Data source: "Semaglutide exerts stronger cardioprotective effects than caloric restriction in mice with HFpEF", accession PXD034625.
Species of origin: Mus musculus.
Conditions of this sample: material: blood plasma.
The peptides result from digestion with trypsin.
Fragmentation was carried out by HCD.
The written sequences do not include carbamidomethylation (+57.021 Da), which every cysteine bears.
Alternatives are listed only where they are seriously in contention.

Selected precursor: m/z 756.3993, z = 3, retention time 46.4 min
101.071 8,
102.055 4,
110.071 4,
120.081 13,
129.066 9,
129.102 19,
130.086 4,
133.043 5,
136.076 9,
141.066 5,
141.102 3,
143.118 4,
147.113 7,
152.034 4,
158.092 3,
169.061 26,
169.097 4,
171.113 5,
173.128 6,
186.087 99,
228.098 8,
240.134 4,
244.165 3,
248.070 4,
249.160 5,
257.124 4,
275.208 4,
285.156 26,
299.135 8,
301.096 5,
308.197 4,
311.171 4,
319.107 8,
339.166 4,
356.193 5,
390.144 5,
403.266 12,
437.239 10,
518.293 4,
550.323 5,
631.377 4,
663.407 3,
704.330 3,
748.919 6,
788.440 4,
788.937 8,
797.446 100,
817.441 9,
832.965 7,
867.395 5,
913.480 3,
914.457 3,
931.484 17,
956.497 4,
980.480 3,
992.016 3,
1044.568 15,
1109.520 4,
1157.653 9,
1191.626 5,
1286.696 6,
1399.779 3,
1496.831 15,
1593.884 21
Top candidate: GQVASCAPPLEILNGEIN[Deamidated]GAKK
ID confidence: 0.90
Mods: deamidation on N18
Elemental formula: C97H163N27O33S
Intensity explained: 85%
Bond coverage: 17 of 21
Source protein: Complement factor H (Cfh, P06909)
Neutral mass: 2266.176 Da
Peaks accounted for:
147.113	y1
275.208	y2
403.266	y4
518.293	y5
631.377	y6
817.441	y8
931.484	y9
1044.568	y10
1157.653	y11
1286.696	y12
1399.779	y13
1496.831	y14
748.919	y14++
1593.884	y15
797.446	y15++
832.965	y16++
956.497	y18++
992.016	y19++
186.087	b2
285.156	b3
356.193	b4
129.102	y1-H2O
130.086	y1-NH3
913.480	y9-H2O
914.457	y9-NH3
788.440	y15-H2O++
788.937	y15-NH3++
169.061	b2-NH3
339.166	b4-NH3
158.092	a2
129.066	int. GA
141.102	int. AP-CO
143.118	int. VA-CO
169.097	int. AP
171.113	int. VA
248.070	int. SC
301.096	int. ASC-H2O
308.197	int. PPL
319.107	int. ASC
390.144	int. ASCA
437.239	int. PPLE
550.323	int. PPLEI
663.407	int. PPLEIL
101.071	Imm-Q
102.055	Imm-E
133.043	Imm-C(cam)